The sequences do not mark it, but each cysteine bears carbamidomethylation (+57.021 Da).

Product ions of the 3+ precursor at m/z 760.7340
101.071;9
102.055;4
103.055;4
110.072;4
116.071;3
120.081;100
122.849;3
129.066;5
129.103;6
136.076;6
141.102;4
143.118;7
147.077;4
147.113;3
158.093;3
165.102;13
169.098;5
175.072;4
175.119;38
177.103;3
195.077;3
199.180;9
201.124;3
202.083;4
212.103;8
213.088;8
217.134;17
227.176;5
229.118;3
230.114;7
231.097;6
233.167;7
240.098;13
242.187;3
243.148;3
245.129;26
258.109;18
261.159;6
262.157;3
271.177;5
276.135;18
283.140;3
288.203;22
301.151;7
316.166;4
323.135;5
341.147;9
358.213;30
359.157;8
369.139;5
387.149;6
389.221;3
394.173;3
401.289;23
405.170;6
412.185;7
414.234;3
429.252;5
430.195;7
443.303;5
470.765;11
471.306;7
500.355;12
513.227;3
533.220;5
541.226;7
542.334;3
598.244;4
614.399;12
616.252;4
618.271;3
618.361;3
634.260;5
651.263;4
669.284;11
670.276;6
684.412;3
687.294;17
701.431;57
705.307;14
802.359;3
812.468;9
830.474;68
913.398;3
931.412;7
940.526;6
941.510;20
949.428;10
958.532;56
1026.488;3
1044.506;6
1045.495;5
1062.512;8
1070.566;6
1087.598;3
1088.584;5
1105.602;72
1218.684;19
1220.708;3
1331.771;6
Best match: SSTEQTAPFLIFQESNVIIR, 99%
Mods: none | Formula: C102H162N26O33 | Monoisotopic mass: 2279.1798 Da | Intensity explained: 82% | Residues the ladder does not order: T3-Q5, T6-A7
Interpreted peaks: 175.119 [y1], 288.203 [y2], 401.289 [y3], 500.355 [y4], 614.399 [y5], 701.431 [y6], 830.474 [y7], 958.532 [y8], 1105.602 [y9], 1218.684 [y10], 1331.771 [y11], 175.072 [b2], 533.220 [b5], 705.307 [b7], 802.359 [b8], 949.428 [b9], 1062.512 [b10], 158.093 [y1-NH3], 271.177 [y2-NH3], 812.468 [y7-H2O], 940.526 [y8-H2O], 941.510 [y8-NH3], 470.765 [y8-H2O(2+)], 1087.598 [y9-H2O], 1088.584 [y9-NH3], 258.109 [b3-H2O], 387.149 [b4-H2O], 616.252 [b6-H2O], 687.294 [b7-H2O], 931.412 [b9-H2O], 1044.506 [b10-H2O], 147.077 [a2], 141.102 [int. AP-CO], 169.098 [int. AP], 199.180 [int. LI-CO], 202.083 [int. SN], 212.103 [int. QT-H2O], 213.088 [int. TE-H2O], 217.134 [int. PF-CO], 227.176 [int. LI], 230.114 [int. QT], 231.097 [int. TE], 233.167 [int. FL-CO], 245.129 [int. PF], 261.159 [int. FL], 276.135 [int. FQ], 283.140 [int. QTA-H2O], 301.151 [int. QTA], 316.166 [int. APF], 341.147 [int. TEQ-H2O], 358.213 [int. PFL], 359.157 [int. TEQ], 389.221 [int. IFQ], 414.234 [int. SNVI], 429.252 [int. APFL], 430.195 [int. EQTA], 101.071 [imm(Q)], 102.055 [imm(E)], 120.081 [imm(F)]

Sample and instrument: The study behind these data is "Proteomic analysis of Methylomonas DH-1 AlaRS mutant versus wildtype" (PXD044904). Origin (species): Methylomonas sp. The sample: strain: DH-1; material: cells; medium: nitrate mineral salts medium with 20% methane. Proteolytic enzyme: trypsin. How were the spectra acquired? On Q Exactive Plus, using HCD.